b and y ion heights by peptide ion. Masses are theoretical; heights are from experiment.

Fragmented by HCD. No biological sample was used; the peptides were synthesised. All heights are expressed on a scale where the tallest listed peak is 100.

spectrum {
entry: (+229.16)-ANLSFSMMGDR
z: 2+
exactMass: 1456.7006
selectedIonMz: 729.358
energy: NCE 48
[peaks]
175.119,100 y1
290.146,4 y2
301.207,53 b1
347.167,11 y3
415.250,72 b2
478.208,9 y4
528.334,33 b3
609.248,9 y5
615.366,50 b4
696.280,4 y6
762.435,21 b5
843.349,4 y7
849.467,19 b6
930.381,8 y8
}

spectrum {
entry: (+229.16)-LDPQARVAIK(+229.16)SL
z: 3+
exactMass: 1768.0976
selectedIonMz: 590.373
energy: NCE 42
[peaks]
219.134,1 y2
343.254,13 b1
455.769,4 b6(2+)
458.281,100 b2
508.345,2 y7(2+)
540.822,1 b8(2+)
543.863,2 y8(2+)
555.334,2 b3
576.392,11 y3
597.364,1 b9(2+)
656.419,73 y10(2+)
683.393,6 b4
689.476,5 y4
713.933,2 y11(2+)
754.430,2 b5
760.513,8 y5
859.581,4 y6
}

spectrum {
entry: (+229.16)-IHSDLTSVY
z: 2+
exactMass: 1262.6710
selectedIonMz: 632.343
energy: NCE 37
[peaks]
182.081,5 y1
281.150,2 y2
341.690,100 b4(2+)
343.254,9 b1
398.232,16 b5(2+)
448.756,3 b6(2+)
480.313,12 b2
492.272,3 b7(2+)
567.345,4 b3
682.372,40 b4
795.456,9 b5
896.504,3 b6
983.536,2 b7
}

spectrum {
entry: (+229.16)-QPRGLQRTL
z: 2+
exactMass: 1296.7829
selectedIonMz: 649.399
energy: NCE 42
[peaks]
132.102,4 y1
233.150,10 y2
358.229,100 b1
389.251,6 y3
455.282,12 b2
470.788,21 y8(2+)
517.309,4 y4
533.328,44 b7(2+)
583.851,18 b8(2+)
611.383,7 b3
630.393,3 y5
668.404,3 b4
687.415,19 y6
781.488,4 b5
909.547,14 b6
940.569,11 y8
}

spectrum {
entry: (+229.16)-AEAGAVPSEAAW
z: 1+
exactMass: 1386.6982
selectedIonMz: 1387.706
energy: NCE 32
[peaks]
301.207,5 b1
430.250,13 b2
501.287,9 b3
558.308,19 b4
629.346,100 b5
660.299,8 y6
728.414,93 b6
825.467,2 b7
912.499,3 b8
1041.541,11 b9
1112.578,9 b10
1183.616,9 b11
}

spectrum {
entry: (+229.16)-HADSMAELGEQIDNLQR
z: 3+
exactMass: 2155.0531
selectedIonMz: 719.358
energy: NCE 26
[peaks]
175.119,21 y1
303.178,14 y2
320.666,9 b4(2+)
386.186,16 b5(2+)
416.262,7 y3
421.705,39 b6(2+)
443.741,2 y7(2+)
486.226,100 b7(2+)
530.305,20 y4
542.768,26 b8(2+)
553.293,9 b3
571.279,27 b9(2+)
593.315,11 y10(2+)
635.800,19 b10(2+)
640.325,10 b4
645.331,54 y5
699.830,16 b11(2+)
756.372,5 b12(2+)
758.416,48 y6
771.366,21 b5
842.403,22 b6
886.474,33 y7
927.449,9 b15(2+)
971.445,59 b7
1015.517,21 y8
1072.538,64 y9
1084.529,20 b8
1141.551,9 b9
1185.622,11 y10
1270.594,9 b10
1314.665,3 y11
}

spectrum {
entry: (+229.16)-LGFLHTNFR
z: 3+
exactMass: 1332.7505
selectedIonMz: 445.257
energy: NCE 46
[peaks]
175.119,24 y1
322.187,8 y2
337.672,1 y5(2+)
343.254,38 b1
400.276,100 b2
436.230,9 y3
537.278,24 y4
547.344,40 b3
660.428,6 b4
674.337,6 y5
787.421,1 y6
}

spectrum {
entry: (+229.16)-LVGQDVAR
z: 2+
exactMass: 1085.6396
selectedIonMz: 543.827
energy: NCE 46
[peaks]
175.119,100 y1
246.156,13 y2
343.254,58 b1
345.224,72 y3
442.323,37 b2
460.251,6 y4
499.344,22 b3
588.310,3 y5
627.403,17 b4
645.331,13 y6
742.430,75 b5
744.400,17 y7
841.498,3 b6
}

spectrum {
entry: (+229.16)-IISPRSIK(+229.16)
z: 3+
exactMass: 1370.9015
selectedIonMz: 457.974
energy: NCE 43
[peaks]
343.254,99 b1
376.276,100 y1
398.766,22 b5(2+)
415.276,13 y5(2+)
442.282,11 b6(2+)
456.338,73 b2
458.793,9 y6(2+)
489.360,30 y2
498.824,4 b7(2+)
515.335,19 y7(2+)
543.370,67 b3
576.392,57 y3
829.546,2 y5
916.578,3 y6
996.640,1 b7
1029.662,4 y7
}

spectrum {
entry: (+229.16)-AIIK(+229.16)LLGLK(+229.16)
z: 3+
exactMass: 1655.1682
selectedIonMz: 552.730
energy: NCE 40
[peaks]
301.207,69 b1
376.276,55 y1
414.291,67 b2
442.820,62 b4(2+)
489.360,18 y2
499.362,65 b5(2+)
527.375,38 b3
546.381,100 y3
555.904,34 b6(2+)
565.407,25 y6(2+)
584.415,37 b7(2+)
621.949,34 y7(2+)
640.957,16 b8(2+)
659.465,68 y4
678.491,30 y8(2+)
772.549,50 y5
884.633,8 b4
997.717,6 b5
1110.802,5 b6
1129.807,8 y6
1167.823,4 b7
1242.891,2 y7
1280.907,2 b8
}

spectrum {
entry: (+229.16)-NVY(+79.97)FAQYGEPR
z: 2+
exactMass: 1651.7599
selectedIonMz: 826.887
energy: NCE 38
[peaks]
175.119,18 y1
272.172,100 y2
344.213,36 b1
401.214,4 y3
443.282,18 b2
458.236,8 y4
621.299,9 y5
686.311,14 b3
749.358,4 y6
820.395,6 y7
833.380,13 b4
904.417,13 b5
967.463,7 y8
1032.475,11 b6
1195.539,3 b7
1210.493,5 y9
1252.560,3 b8
1309.561,4 y10
1381.603,7 b9
1478.656,3 b10
}

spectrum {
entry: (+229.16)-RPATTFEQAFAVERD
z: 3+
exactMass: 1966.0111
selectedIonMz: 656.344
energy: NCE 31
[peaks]
134.045,4 y1
290.146,23 y2
378.732,7 b5(2+)
386.271,5 b1
419.188,6 y3
452.266,21 b6(2+)
516.787,69 b7(2+)
518.257,25 y4
580.817,100 b8(2+)
589.294,50 y5
616.335,90 b9(2+)
689.869,41 b10(2+)
725.388,44 b11(2+)
736.362,66 y6
774.922,16 b12(2+)
807.400,47 y7
839.444,12 b13(2+)
935.458,30 y8
1032.568,8 b7
1064.501,10 y9
1211.569,6 y10
1231.663,8 b9
}